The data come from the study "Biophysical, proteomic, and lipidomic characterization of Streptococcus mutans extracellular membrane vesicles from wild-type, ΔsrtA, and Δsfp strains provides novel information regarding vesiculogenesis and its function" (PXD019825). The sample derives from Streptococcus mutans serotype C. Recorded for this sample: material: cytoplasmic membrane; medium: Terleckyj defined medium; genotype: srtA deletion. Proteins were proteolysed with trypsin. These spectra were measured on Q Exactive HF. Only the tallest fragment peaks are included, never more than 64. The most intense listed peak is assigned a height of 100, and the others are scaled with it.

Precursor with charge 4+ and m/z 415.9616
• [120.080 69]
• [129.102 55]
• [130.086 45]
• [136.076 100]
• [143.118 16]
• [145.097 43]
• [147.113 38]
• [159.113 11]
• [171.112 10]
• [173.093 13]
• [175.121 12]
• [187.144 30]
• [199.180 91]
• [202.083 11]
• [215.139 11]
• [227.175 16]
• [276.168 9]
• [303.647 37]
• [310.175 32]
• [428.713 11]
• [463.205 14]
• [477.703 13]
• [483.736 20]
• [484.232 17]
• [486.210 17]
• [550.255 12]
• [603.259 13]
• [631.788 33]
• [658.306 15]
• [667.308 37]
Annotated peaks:
147.11: y1
310.18: y2
550.26: y10^2
631.79: y11^2
667.31: y12^2
227.18: b2
129.10: y1-H2O
130.09: y1-NH3
658.31: y12-H2O^2
199.18: a2
143.12: int(LG-CO)
145.10: int(TA-CO)
171.11: int(LG)
173.09: int(TA)
187.14: int(IT-CO)
215.14: int(IT)
136.08: imm Y
First choice: LITAYDQPALGAVYK plus a calcium ion in place of two protons (+37.947 Da), site not determined (0.40)